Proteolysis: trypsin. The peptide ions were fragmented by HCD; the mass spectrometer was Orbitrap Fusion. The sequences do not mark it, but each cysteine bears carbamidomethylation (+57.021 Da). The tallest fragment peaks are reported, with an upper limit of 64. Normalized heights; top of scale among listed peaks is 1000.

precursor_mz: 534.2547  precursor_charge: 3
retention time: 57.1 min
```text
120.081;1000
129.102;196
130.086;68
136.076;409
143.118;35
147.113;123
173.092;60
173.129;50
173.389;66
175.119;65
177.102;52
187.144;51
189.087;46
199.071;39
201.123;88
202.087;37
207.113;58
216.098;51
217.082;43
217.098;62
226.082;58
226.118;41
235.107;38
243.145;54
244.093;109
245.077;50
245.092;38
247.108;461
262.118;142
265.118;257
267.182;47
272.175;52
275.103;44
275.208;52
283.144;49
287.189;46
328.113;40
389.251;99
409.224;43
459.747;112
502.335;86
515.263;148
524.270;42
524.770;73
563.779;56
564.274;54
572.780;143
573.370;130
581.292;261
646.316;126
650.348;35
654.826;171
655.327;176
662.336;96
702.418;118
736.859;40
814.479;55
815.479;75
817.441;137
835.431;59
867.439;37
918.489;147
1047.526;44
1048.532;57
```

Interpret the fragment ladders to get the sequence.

The precursor's neutral mass is 1599.742 Da, given m/z 534.2547 and charge 3+.

y ladder, starting at 19.018 for water plus a proton, read from the C-terminus:
y1 147.113: +128.095 = K
y2 275.208: +128.095 = K
y3 389.251: +114.043 = N
y4 502.335: +113.084 = L/I
y5 573.370: +71.035 = A
y6 702.418: +129.048 = E
y7 817.441: +115.023 = D
y8 918.489: +101.048 = T
y9 1047.526: +129.037 = E
Gap between the last y ion and the whole peptide (MH+): 553.22 = a gap, left open

Combined: <553.22>ETDEALNKK. These steps give only the mass of each gap. Any L could be I.

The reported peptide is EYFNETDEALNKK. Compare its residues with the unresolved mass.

EYFN accounts for the 553.22 gap (calc. 553.217).
Peptide mass: 1599.742 Da (calculated).

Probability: 99%
Peak labels:
120.081  imm. F
136.076  imm. Y
581.292  y10++
265.118  a2
129.102  y1-H2O
655.327  y11++ isotope
654.826  y11++
515.263  y9-H2O++
918.489  y8
572.780  y10-NH3++
262.118  int. FN
817.441  y7
573.370  y5
646.316  y11-NH3++
147.113  y1
702.418  y6
459.747  y8++
244.093  int. NE
389.251  y3
502.335  y4
130.086  y1-NH3
226.082  int. NE-H2O
1048.532  y9 isotope
243.145  int. NK
275.208  y2
216.098  int. NE-CO
245.077  int. DE
189.087  int. TD-CO
287.189  y5++
275.103  b2-H2O
1047.526  y9
409.224  y7++
217.082  int. TD
524.270  y9++
199.071  int. TD-H2O